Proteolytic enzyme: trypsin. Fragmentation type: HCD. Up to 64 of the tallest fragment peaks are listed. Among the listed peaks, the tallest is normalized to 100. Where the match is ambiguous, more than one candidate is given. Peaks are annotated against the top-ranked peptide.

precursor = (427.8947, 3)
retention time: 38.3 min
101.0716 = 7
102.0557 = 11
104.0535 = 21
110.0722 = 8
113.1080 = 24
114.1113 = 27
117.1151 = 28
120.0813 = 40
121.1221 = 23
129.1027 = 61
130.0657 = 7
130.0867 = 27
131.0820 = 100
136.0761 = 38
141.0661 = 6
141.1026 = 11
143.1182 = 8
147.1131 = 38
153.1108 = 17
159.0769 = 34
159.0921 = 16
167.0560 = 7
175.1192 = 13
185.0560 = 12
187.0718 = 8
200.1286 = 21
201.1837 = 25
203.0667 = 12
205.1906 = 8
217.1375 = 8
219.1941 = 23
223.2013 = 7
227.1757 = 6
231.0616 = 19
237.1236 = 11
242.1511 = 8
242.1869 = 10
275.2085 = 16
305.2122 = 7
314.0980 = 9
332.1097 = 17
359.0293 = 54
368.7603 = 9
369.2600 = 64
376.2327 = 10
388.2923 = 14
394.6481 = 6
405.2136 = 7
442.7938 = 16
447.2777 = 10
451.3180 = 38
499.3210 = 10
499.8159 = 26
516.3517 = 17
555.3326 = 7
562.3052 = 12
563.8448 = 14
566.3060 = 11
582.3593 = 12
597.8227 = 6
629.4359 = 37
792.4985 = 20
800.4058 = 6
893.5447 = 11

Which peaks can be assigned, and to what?
147.1131 [y1] | 275.2085 [y2] | 388.2923 [y3] | 516.3517 [y4] | 629.4359 [y5] | 792.4985 [y6] | 893.5447 [y7] | 447.2777 [y7²⁺] | 562.3052 [y9²⁺] | 597.8227 [y10²⁺] | 159.0769 [b2] | 129.1027 [y1-H2O] | 130.0867 [y1-NH3] | 499.3210 [y4-NH3] | 141.0661 [b2-H2O] | 131.0820 [a2] | 314.0980 [int(DDT-H2O)] | 332.1097 [int(DDT)] | 405.2136 [int(YLQ)] | 101.0716 [immonium Q] | 136.0761 [immonium Y]

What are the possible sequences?
SADDTYLQLKK - 0.99

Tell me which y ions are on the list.
y1, y2, y3, y4, y5, y6, y7, y9 and y10.

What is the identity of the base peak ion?
The identity of the m/z 131.0820 peak is a2: the first 2 residues (SA), charge 1+, minus CO.

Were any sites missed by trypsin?
Cleavage did not occur after K10; the total is 1.